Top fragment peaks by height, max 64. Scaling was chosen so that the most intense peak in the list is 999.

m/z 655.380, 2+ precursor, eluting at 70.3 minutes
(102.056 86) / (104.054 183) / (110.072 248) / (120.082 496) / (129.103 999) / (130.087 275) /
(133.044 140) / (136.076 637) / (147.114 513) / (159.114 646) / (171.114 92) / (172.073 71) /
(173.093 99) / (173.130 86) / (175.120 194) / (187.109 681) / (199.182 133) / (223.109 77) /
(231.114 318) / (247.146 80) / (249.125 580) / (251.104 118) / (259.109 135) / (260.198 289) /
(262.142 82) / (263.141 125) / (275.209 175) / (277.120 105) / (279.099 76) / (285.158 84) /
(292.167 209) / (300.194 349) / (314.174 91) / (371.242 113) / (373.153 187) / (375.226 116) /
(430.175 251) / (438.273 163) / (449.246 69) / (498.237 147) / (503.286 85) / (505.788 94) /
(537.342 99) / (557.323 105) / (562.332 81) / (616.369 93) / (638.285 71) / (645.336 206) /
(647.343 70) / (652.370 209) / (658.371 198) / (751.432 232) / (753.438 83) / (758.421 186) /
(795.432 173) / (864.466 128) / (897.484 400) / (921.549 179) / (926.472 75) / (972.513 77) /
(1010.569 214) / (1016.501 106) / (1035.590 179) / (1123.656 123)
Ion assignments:
- 147.114: y(1)
- 260.198: y(2)
- 375.226: y(3)
- 503.286: y(4)
- 616.369: y(5)
- 897.484: y(8)
- 449.246: y(8)²⁺
- 1010.569: y(9)
- 505.788: y(9)²⁺
- 1123.656: y(10)
- 562.332: y(10)²⁺
- 187.109: b(2)
- 300.194: b(3)
- 129.103: y(1)-H2O
- 130.087: y(1)-NH3
- 159.114: a(2)
- 110.072: immonium H
Assignment: SVLLGSHLQDLK
Estimated probability: 99%
PTMs: none
Formula: C58H100N16O18
Theoretical neutral mass: 1308.7402 Da
Matched intensity: 41%
Backbone bonds with an ion: 8 of 11
Source protein: Septation protein 7 (SEP7, Q59VX8)
Location: 328-339
Precursor neutral mass: 1308.745 Da
Order not fixed by the main ion series: S1-V2, G5-H7
Likely also present: EFNGLVDVYKK, charge 2, m/z 656.35; its peaks: y(2) 275.209, b(2) 277.120, y(3) 438.273, y(4) 537.342, y(5) 652.370, y(8) 921.549, y(9) 1035.590

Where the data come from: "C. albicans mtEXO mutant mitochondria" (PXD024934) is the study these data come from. The sample was prepared from Candida albicans. Conditions of this sample: material: isolated mitochondria; extract: FASP trypsin digest. Protein cleavage by trypsin. The spectra come from LTQ Orbitrap Elite, and fragmentation was by HCD.